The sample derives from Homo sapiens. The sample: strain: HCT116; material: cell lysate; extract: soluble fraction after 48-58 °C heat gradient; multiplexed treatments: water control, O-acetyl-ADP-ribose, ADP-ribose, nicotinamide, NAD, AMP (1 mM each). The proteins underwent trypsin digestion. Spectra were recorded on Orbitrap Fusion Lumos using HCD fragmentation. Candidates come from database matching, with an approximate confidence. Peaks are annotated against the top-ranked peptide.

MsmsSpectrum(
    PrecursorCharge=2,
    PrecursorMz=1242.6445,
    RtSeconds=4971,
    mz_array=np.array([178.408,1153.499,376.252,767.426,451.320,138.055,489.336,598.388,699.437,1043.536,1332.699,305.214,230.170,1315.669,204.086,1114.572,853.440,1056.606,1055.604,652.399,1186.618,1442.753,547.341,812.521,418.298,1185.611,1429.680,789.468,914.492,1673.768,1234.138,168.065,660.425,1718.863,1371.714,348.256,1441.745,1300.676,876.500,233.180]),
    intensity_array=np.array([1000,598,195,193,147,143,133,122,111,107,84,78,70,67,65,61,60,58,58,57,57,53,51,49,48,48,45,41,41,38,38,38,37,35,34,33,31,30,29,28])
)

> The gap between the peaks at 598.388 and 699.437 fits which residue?
That is a gap of 101.049, so it matches threonine (T) (residue mass 101.048).

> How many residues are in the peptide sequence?
16 residues in total.

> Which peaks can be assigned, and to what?
451.320 → y1
598.388 → y2
699.437 → y3
812.521 → y4
1055.604 → y6
1441.745 → y10
376.252 → b1
489.336 → b2
652.399 → b3
767.426 → b4
914.492 → b5
1043.536 → b6
1114.572 → b7
1185.611 → b8
1429.680 → b10
348.256 → a1
1234.138 → p-NH3^2
305.214 → intact tag
1056.606 → y6 M+1
1186.618 → b8 M+1
1442.753 → y10 M+1

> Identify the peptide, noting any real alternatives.
(+304.21)-AIYDFEAAEDNELTFK(+304.21)
Assignment confidence: very high, 99%

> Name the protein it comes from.
Signal transducing adapter molecule 1 (STAM, Q92783), residues 217 to 232.